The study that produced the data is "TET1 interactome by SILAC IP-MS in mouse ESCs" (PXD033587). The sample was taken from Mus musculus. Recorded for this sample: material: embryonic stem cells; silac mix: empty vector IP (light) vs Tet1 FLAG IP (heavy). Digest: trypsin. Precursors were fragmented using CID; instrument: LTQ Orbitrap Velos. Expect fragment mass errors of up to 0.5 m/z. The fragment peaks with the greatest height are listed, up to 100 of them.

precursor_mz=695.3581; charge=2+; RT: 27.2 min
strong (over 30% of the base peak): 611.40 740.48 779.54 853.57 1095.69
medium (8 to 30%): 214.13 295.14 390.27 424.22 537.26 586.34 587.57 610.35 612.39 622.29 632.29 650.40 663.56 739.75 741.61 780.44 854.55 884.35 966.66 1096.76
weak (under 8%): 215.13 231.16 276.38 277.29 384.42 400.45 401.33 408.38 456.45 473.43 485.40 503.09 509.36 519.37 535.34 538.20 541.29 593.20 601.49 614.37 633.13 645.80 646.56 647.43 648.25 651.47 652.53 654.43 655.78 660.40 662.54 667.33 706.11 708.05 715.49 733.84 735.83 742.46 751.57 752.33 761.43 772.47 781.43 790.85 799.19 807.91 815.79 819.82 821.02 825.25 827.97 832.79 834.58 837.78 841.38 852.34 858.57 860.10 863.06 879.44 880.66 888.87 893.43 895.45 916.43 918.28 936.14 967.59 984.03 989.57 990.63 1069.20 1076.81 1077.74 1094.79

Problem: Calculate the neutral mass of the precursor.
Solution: 1388.702 Da = 2 × (m/z − 1.00728).

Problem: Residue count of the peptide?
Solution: Residues: 11.

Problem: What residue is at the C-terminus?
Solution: Arginine, i.e. R.

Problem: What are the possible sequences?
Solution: FM[Oxidation]ELLEPLSER[Label:13C(6)15N(4)]
Estimated confidence: confident, 99%

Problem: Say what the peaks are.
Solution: b2 295.14, y3 401.33, b3 424.22, a4 509.36, b4-H2O 519.37, b4 537.26, b4 M+1 538.20, y5 611.40, y5 M+1 612.39, b5-H2O 632.29, b5 650.40, b5 M+1 651.47, y6 740.48, y6 M+1 741.61, b6-H2O 761.43, b6 779.54, b6 M+1 780.44, y7 853.57, y7 M+1 854.55, b7-H2O 858.57, y8 966.66, y8 M+1 967.59, b8 989.57, b8 M+1 990.63, y9-H2O 1077.74, y9 1095.69, y9 M+1 1096.76

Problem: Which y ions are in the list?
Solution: y3, y5, y6, y7, y8 and y9.

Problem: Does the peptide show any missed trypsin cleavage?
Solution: Zero missed sites.

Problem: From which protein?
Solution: Spectrin beta chain, non-erythrocytic 1 (Sptbn1, Q62261), residues 1467 to 1477.